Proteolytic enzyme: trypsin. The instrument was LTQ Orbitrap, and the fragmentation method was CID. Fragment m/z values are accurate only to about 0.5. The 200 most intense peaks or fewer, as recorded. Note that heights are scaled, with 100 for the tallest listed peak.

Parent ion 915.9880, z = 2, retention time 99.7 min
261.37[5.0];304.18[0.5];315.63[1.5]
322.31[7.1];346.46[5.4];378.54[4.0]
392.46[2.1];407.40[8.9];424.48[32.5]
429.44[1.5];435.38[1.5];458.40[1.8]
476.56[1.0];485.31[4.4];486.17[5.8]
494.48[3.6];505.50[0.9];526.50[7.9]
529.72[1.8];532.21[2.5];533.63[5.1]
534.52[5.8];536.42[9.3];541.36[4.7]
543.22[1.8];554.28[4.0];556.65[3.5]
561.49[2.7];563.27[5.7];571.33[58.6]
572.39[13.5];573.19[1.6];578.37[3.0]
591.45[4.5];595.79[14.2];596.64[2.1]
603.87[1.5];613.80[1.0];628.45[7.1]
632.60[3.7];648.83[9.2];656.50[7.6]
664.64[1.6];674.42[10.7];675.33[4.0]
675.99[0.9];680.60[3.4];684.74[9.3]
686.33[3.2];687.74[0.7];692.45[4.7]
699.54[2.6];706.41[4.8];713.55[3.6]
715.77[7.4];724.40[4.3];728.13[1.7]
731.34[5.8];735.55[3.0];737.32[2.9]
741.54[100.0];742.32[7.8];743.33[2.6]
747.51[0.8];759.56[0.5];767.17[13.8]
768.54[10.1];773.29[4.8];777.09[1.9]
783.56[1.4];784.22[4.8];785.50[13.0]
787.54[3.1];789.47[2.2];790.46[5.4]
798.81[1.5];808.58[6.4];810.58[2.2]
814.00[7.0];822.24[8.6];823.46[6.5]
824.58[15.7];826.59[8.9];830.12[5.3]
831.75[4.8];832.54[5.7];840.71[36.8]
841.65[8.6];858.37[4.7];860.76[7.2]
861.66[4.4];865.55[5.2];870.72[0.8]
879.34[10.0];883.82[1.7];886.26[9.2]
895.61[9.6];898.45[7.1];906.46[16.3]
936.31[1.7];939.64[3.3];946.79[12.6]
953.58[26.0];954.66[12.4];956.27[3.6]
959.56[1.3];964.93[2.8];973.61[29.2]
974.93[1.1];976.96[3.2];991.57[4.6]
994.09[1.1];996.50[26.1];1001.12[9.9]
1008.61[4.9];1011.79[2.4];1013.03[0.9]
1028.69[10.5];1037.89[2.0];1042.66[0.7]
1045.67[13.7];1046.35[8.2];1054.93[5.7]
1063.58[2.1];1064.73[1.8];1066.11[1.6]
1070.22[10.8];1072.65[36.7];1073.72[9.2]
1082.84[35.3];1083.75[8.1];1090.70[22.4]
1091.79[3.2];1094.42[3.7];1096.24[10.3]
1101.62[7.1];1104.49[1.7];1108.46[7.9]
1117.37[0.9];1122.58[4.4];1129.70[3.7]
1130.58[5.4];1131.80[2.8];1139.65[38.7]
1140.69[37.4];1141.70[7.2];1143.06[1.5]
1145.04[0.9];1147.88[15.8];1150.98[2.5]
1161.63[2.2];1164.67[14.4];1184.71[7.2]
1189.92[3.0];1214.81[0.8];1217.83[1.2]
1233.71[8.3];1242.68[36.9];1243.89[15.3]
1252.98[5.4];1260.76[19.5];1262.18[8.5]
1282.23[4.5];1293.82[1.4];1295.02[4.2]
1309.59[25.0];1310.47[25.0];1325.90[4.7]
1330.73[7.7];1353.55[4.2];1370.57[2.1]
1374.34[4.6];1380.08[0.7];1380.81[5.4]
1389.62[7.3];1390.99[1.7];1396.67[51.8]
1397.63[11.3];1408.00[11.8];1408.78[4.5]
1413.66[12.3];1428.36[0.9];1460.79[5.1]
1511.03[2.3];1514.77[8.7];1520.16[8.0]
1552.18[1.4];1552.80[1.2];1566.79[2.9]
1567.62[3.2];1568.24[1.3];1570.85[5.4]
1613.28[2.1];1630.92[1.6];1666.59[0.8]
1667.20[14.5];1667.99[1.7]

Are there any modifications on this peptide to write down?
None.

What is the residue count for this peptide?
Residue count: 17.

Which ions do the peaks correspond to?
y2 +NK (261.37); y3 +Y (424.48); y4 +F (571.33); y6 +GL (741.54); y7 +V (840.71); y8 +I (953.58); y9 +E (1082.84); y10 +G (1139.65); y12 +GL (1309.59); y13 +S (1396.67); b3 +TYG (322.31); b7 (692.45); b10 +GEI (991.57); b11 +V (1090.70); b12 +G (1147.88); b13 +L (1260.76); b14 +F (1408.00); b15 +Y (1570.85); b7-18 (674.42); b10-18 (973.61); b11-18 (1072.65); b12-18 (1129.70); b13-18 (1242.68); a4 or y3-17 (407.40); y4 13C (572.39); b7-18 13C (675.33); y7 13C (841.65); y8 13C (954.66); b11-18 13C (1073.72); y9 13C (1083.75); b11 13C (1091.79); y12 13C (1310.47); y13 13C (1397.63)

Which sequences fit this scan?
TYGISGLGEIVGLFYNK
Confidence: high, 99%